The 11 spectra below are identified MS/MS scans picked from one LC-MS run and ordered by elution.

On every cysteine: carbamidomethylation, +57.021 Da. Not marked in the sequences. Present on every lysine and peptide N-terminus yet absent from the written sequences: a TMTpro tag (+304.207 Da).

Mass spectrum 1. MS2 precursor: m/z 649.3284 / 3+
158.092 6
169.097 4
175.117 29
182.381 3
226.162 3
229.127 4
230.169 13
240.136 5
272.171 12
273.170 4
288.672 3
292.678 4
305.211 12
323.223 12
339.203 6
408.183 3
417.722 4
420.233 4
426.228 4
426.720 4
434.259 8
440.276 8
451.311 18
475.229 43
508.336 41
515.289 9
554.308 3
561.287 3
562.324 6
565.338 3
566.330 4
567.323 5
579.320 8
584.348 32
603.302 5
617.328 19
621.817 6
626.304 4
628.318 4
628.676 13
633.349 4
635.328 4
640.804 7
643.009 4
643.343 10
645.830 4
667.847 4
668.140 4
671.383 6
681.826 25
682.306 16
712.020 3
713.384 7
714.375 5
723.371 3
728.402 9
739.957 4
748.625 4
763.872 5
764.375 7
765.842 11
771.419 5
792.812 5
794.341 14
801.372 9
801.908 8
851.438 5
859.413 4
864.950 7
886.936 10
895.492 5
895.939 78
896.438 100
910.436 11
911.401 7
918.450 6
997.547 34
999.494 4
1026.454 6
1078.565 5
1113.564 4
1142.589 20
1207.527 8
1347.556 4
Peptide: DREEDGGGLEPAAVAR [high]
Peak annotations:
175.117  y1
584.348  y6
292.678  y6²⁺
713.384  y7
997.547  y11
763.872  y15²⁺
420.233  b1
288.672  b2²⁺
417.722  b4²⁺
475.229  b5²⁺
681.826  b10²⁺
801.372  b13²⁺
158.092  y1-NH3
229.127  y2-NH3
567.323  y6-NH3
643.343  parent-H2O³⁺
339.203  int(PAAV)
305.211  cleaved tag
764.375  y15²⁺ isotope

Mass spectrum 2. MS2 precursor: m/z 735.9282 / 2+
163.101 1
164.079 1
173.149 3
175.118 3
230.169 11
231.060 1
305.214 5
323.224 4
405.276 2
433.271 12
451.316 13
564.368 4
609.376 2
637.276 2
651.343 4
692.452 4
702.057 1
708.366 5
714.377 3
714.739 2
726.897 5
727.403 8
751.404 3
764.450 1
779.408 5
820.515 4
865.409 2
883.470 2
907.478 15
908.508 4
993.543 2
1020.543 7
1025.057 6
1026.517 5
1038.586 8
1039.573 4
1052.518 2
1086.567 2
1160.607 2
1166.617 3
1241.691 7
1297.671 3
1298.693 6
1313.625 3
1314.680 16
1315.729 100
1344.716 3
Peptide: QMSGAQIK [very high]
Peak annotations:
451.316  y1
692.452  y3
820.515  y5
1038.586  y7
433.271  b1
651.343  b3
708.366  b4
779.408  b5
1020.543  b7
405.276  a1
751.404  a5
305.214  cleaved tag

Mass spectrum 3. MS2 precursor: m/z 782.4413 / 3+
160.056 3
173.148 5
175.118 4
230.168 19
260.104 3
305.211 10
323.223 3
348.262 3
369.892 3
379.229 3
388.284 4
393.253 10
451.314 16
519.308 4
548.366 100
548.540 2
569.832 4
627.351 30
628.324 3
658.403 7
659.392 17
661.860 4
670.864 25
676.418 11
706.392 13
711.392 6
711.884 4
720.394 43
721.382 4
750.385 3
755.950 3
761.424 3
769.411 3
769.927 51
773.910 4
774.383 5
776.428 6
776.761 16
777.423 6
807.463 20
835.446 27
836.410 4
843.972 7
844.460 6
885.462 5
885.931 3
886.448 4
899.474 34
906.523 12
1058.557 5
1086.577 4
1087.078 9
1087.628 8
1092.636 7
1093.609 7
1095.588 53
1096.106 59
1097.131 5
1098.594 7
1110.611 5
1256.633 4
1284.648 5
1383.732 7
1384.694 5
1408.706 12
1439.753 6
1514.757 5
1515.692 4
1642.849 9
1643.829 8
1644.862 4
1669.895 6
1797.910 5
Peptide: GKENTDSVVMQPK [very high]
Peak annotations:
451.314  y1
548.366  y2
676.418  y3
807.463  y4
906.523  y5
1092.636  y7
519.308  b4²⁺
569.832  b5²⁺
627.351  b6²⁺
670.864  b7²⁺
720.394  b8²⁺
769.927  b9²⁺
1669.895  b10
835.446  b10²⁺
899.474  b11²⁺
659.392  y3-NH3
661.860  b7-H2O²⁺
711.392  b8-H2O²⁺
761.424  b9-NH3²⁺
776.428  parent-H2O³⁺
776.761  parent-NH3³⁺
260.104  int(MQ)
305.211  cleaved tag

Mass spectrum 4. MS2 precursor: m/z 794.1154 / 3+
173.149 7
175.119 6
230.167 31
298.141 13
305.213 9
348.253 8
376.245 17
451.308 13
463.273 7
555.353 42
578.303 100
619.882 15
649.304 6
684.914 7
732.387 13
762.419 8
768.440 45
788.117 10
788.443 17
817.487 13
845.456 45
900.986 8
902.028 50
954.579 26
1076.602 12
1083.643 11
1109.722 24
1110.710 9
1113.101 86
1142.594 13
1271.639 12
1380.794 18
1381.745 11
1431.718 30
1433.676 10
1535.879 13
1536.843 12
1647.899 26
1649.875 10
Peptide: ASDPGLPAEEPKEK [very high]
Peak annotations:
451.308  y1
1109.722  y4
555.353  y4²⁺
619.882  y5²⁺
1535.879  y8
768.440  y8²⁺
902.028  y11²⁺
376.245  b1
463.273  b2
578.303  b3
732.387  b5
845.456  b6
1142.594  b9
1271.639  b10
900.986  b12²⁺
348.253  a1
788.117  parent-H2O³⁺
788.443  parent-NH3³⁺
305.213  cleaved tag

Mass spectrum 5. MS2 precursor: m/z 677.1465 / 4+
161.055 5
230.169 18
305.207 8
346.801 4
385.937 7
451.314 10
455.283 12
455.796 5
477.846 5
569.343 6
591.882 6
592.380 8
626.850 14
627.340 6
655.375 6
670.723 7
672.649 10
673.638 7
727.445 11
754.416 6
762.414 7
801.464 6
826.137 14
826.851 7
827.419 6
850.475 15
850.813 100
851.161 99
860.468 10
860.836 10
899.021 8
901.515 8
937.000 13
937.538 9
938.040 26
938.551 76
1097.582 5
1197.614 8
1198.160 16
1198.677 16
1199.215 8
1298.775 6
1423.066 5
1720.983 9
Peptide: KGDEVDGVDEVAKK [high]
Peak annotations:
451.314  y1
591.882  y5²⁺
727.445  y8²⁺
899.021  y11²⁺
455.283  b3²⁺
569.343  b5²⁺
626.850  b6²⁺
655.375  b7²⁺
762.414  b9²⁺
672.649  parent-H2O⁴⁺
592.380  y5²⁺ isotope

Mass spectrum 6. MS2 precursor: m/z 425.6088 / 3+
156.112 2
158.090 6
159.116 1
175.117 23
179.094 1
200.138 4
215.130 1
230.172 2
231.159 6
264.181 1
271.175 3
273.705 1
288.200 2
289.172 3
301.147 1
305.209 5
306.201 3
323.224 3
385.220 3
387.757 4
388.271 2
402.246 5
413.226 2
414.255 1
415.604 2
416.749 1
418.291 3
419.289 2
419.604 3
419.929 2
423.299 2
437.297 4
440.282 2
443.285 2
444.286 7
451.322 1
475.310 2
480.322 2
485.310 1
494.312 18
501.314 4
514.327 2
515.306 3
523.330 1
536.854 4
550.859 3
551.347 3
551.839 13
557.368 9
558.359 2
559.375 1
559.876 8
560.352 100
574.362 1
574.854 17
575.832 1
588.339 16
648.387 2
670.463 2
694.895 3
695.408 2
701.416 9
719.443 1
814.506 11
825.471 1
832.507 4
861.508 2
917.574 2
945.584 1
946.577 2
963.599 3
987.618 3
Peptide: RLLSVNIR [very high]
Peak annotations:
175.117  y1
288.200  y2
402.246  y3
501.314  y4
588.339  y5
701.416  y6
814.506  y7
231.159  b1²⁺
387.757  b4²⁺
437.297  b5²⁺
987.618  b6
494.312  b6²⁺
550.859  b7²⁺
158.090  y1-NH3
271.175  y2-NH3
385.220  y3-NH3
557.368  b2-NH3
485.310  b6-H2O²⁺
419.604  parent-H2O³⁺
419.929  parent-NH3³⁺
301.147  int(SVN)
305.209  cleaved tag

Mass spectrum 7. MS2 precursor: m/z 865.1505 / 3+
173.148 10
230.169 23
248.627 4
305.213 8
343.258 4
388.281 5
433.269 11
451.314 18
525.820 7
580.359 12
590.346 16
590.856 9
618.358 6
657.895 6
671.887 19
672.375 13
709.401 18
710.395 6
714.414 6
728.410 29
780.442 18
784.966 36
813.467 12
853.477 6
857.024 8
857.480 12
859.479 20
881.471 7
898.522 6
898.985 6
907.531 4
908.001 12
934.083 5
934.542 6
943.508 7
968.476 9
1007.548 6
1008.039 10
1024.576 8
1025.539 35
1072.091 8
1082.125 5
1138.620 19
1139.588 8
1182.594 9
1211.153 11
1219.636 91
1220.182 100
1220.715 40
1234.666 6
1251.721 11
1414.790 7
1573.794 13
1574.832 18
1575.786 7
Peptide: QANKEYLLGSTAEEK [very high]
Peak annotations:
451.314  y1
580.359  y2
709.401  y3
780.442  y4
1025.539  y7
1138.620  y8
1251.721  y9
1414.790  y10
433.269  b1
618.358  b3
590.346  b5²⁺
671.887  b6²⁺
784.966  b8²⁺
813.467  b9²⁺
907.531  b11²⁺
1007.548  b13²⁺
1072.091  b14²⁺
1234.666  y9-NH3
898.522  b11-H2O²⁺
934.542  b12-NH3²⁺
859.479  parent-NH3³⁺
305.213  cleaved tag

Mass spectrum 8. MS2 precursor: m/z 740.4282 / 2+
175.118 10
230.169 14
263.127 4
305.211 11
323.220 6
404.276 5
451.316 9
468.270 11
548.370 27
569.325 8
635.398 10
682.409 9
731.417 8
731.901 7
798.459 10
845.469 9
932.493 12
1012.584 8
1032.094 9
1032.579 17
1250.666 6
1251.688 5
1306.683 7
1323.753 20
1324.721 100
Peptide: YTIYSPK [very high]
Peak annotations:
451.316  y1
548.370  y2
635.398  y3
798.459  y4
1012.584  y6
468.270  b1
569.325  b2
682.409  b3
845.469  b4
932.493  b5
731.417  parent-H2O²⁺
305.211  cleaved tag

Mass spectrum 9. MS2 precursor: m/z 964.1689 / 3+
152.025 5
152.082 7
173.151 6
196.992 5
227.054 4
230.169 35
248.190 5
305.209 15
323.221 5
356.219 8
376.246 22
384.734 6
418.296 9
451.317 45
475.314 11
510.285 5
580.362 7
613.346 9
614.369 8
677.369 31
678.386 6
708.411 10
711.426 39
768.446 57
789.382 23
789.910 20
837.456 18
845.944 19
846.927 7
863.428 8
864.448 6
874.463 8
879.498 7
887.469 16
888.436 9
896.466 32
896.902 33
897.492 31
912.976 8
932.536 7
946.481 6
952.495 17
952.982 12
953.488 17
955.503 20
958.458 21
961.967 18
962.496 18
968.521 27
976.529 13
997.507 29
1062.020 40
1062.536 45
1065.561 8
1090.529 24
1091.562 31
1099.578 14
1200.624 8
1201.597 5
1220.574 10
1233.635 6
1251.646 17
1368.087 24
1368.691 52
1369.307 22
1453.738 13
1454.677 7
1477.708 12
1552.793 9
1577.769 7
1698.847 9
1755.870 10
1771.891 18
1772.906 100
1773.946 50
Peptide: LSVSGRDENSVELTMAEGPYK [high]
Peak annotations:
451.317  y1
614.369  y2
711.426  y3
356.219  y3²⁺
768.446  y4
384.734  y4²⁺
897.492  y5
968.521  y6
1099.578  y7
1200.624  y8
418.296  b1
510.285  b7²⁺
1577.769  b12
845.944  b13²⁺
896.466  b14²⁺
961.967  b15²⁺
997.507  b16²⁺
1062.020  b17²⁺
1090.529  b18²⁺
1220.574  b20²⁺
879.498  y5-H2O
863.428  y13-NH3²⁺
1091.562  y17-H2O²⁺
1773.946  b14-H2O
887.469  b14-H2O²⁺
952.982  b15-H2O²⁺
953.488  b15-NH3²⁺
305.209  cleaved tag

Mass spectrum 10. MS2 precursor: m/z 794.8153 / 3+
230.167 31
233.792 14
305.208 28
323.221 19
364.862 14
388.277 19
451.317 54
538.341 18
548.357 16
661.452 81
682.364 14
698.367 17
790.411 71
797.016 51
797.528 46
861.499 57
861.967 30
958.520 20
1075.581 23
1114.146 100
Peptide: EQIDPALFAKPLK [high]
Peak annotations:
451.317  y1
661.452  y3
797.016  y9²⁺
790.411  b4
958.520  b6
861.499  b10²⁺

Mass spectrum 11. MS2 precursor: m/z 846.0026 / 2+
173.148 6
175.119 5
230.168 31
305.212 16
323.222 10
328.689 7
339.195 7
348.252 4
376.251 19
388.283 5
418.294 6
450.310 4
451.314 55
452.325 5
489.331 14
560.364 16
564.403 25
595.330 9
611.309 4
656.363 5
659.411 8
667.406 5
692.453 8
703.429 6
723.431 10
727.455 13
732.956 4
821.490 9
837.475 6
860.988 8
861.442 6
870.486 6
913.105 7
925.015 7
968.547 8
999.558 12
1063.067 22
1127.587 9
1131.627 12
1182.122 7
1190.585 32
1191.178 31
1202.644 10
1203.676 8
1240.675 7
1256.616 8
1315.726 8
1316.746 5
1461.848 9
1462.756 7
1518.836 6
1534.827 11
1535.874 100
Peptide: ALAYFEQLK [very high]
Peak annotations:
451.314  y1
564.403  y2
692.453  y3
821.490  y4
968.547  y5
1131.627  y6
1202.644  y7
1315.726  y8
376.251  b1
489.331  b2
560.364  b3
723.431  b4
870.486  b5
999.558  b6
1127.587  b7
1240.675  b8
348.252  a1
837.475  parent-NH3²⁺
305.212  cleaved tag

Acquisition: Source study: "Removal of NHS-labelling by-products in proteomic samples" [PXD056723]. The study covers Homo sapiens and Bos taurus. Recorded for this sample: strain: Expi293; material: cell line tryptic peptides; treatment: Tris quench. The peptides come from proteins digested with trypsin. For these measurements the instrument was Orbitrap Ascend and fragmentation was done by HCD.